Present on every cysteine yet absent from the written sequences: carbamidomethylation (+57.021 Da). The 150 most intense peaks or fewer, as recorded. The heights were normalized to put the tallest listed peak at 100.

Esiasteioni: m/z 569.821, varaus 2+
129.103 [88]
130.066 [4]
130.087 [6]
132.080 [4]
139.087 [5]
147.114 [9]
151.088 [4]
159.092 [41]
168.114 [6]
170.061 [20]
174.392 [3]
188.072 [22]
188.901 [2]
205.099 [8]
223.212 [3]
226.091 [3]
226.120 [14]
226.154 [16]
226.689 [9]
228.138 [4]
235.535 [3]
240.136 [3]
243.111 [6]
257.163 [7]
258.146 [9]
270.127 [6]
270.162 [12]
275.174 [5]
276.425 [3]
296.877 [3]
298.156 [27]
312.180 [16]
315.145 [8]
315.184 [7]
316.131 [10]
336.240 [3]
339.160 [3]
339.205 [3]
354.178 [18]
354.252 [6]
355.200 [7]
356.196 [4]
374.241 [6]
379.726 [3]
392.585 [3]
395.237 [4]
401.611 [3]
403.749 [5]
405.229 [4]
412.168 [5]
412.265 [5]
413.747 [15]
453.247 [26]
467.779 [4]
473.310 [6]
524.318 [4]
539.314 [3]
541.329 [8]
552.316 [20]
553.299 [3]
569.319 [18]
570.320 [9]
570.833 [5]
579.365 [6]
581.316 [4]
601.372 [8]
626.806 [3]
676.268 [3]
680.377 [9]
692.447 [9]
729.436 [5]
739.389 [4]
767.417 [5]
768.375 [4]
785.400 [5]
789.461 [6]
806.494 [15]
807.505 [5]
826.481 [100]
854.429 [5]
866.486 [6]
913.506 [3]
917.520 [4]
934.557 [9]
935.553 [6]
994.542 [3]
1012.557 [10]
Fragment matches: 205.10: y1, 785.40: y6, 913.51: y7, 226.15: b2, 354.25: b3, 579.37: b5, 692.45: b6, 806.49: b7, 403.75: b7++, 934.56: b8, 467.78: b8++, 315.15: y2-H2O, 316.13: y2-NH3, 768.38: y6-NH3, 336.24: b3-H2O, 789.46: b7-NH3, 395.24: b7-NH3++, 917.52: b8-NH3, 159.09: Imm-W, 935.55: b8 M+1
Likeliest peptide: KPKPQINQW
Confidence: 99%
Bonds covered: 6 of 8 | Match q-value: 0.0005 | Source protein: RNA-binding protein 28 (RBM28, Q9NW13) | Location: 696-704 | Neutral mass: 1137.627 Da | Order not fixed by the main ion series: K1-P2, P4-Q5

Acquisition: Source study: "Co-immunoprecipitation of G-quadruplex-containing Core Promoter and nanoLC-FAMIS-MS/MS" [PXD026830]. Biological source: Homo sapiens. Sample conditions: strain: HEK293T; material: nuclear extract; extract: pull-down with biotinylated G4-containing core promoter DNA; treatment: vehicle (DMSO). Enzyme used for proteolysis: trypsin. Acquisition details: instrument Orbitrap Exploris 480, fragmentation HCD.